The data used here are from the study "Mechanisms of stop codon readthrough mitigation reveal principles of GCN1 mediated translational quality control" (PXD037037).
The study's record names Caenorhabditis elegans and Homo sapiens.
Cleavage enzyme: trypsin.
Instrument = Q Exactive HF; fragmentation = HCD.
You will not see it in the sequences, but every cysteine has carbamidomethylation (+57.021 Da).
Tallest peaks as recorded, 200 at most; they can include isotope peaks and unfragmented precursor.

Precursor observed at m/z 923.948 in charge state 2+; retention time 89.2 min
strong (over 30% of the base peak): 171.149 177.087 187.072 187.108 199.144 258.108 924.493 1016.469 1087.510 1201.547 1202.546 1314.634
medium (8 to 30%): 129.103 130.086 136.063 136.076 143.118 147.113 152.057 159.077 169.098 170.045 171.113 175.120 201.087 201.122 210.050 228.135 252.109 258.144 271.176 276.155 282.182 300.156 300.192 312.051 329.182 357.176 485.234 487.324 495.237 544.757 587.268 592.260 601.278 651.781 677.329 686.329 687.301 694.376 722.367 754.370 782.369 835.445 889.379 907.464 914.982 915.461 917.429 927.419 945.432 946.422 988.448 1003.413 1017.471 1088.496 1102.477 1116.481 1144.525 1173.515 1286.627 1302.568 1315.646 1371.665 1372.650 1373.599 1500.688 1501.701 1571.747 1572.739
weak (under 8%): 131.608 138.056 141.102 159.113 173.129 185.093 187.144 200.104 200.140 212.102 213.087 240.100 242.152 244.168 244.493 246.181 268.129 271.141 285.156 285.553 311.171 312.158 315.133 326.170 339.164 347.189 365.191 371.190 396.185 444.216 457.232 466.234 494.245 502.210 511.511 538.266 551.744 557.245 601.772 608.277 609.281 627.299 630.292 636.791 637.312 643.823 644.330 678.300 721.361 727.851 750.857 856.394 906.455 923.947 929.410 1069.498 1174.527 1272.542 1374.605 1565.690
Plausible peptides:
* VVTTEDHYAAGGIGEAVSA: 0.99
Modifications: none; Calculated monoisotopic mass: 1845.8745 Da; Intensity explained: 60%; Backbone bonds with an ion: 13 of 18; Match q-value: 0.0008; Cleavage: one end was not made by the enzyme; Order not fixed by the main ion series: T4-H7, S18-A19
Matched peaks: 177.087 y2, 276.155 y3, 347.189 y4, 199.144 b2, 300.192 b3, 782.369 b7, 945.432 b8, 1016.469 b9, 1087.510 b10, 1144.525 b11, 1201.547 b12, 601.278 b12^2, 1314.634 b13, 1371.665 b14, 686.329 b14^2, 1500.688 b15, 750.857 b15^2, 1571.747 b16, 159.077 y2-H2O, 258.144 y3-H2O, 329.182 y4-H2O, 282.182 b3-H2O, 627.299 b6-H2O, 927.419 b8-H2O, 1069.498 b10-H2O, 677.329 b14-H2O^2, 171.149 a2, 754.370 a7, 923.947 precursor^2, 143.118 int. GI-CO, 159.113 int. VS-CO, 169.098 int. VS-H2O, 171.113 int. GI, 173.129 int. VT-CO, 187.072 int. GE, 187.108 int. VS, 200.104 int. AAG, 201.087 int. EA, 201.122 int. VT, 228.135 int. GGI, 240.100 int. GEA-H2O, 258.108 int. GEA, 285.156 int. GGIG, 300.156 int. IGE, 357.176 int. GIGE, 371.190 int. IGEA, 136.076 immonium Y, 1017.471 b9 iso1, 1202.546 b12 iso1, 1315.646 b13 iso1, 1501.701 b15 iso1, 1572.739 b16 iso1